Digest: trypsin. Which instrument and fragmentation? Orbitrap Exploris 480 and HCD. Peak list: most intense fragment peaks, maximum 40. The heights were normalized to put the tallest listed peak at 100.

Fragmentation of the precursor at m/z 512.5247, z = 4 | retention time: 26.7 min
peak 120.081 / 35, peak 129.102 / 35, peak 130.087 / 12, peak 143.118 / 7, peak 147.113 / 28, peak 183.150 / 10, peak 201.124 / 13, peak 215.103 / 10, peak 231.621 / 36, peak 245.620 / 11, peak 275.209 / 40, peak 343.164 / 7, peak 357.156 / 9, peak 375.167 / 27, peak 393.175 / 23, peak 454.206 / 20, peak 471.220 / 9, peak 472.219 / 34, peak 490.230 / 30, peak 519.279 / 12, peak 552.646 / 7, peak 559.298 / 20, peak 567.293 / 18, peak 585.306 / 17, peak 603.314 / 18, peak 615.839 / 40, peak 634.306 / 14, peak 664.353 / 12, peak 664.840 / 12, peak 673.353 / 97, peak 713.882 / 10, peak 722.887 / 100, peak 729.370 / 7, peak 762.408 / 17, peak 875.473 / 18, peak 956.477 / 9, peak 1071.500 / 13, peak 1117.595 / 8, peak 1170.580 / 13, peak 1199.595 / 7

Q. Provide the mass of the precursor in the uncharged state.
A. Neutral mass = 4 × (m/z − 1.00728) = 2046.070 Da.

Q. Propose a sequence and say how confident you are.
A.
1. FGSTPIVDLNQLKDEDKK	high

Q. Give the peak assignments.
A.
- 120.081: imm(F)
- 129.102: y1-H2O
- 130.087: y1-NH3
- 147.113: y1
- 215.103: int VD
- 275.209: y2
- 343.164: int DLN
- 375.167: b4-H2O
- 393.175: b4
- 471.220: int DLNQ
- 472.219: b5-H2O
- 490.230: b5
- 519.279: y4
- 559.298: y9²⁺
- 585.306: b6-H2O
- 603.314: b6
- 615.839: y10²⁺
- 634.306: y5
- 664.353: y11-H2O²⁺
- 664.840: y11-NH3²⁺
- 673.353: y11²⁺
- 713.882: y12-H2O²⁺
- 722.887: y12²⁺
- 762.408: y6
- 1117.595: y9

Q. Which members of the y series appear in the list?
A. y1, y2, y4, y5, y6, y9, y10, y11 and y12.

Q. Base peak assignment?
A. The peak at m/z 722.887 is assigned to y12²⁺, which represents the last 12 residues (VDLNQLKDEDKK), charge 2+.

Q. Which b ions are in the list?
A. b4, b5 and b6.

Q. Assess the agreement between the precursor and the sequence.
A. The calculated m/z is 512.5231, so the error is +3.1 ppm.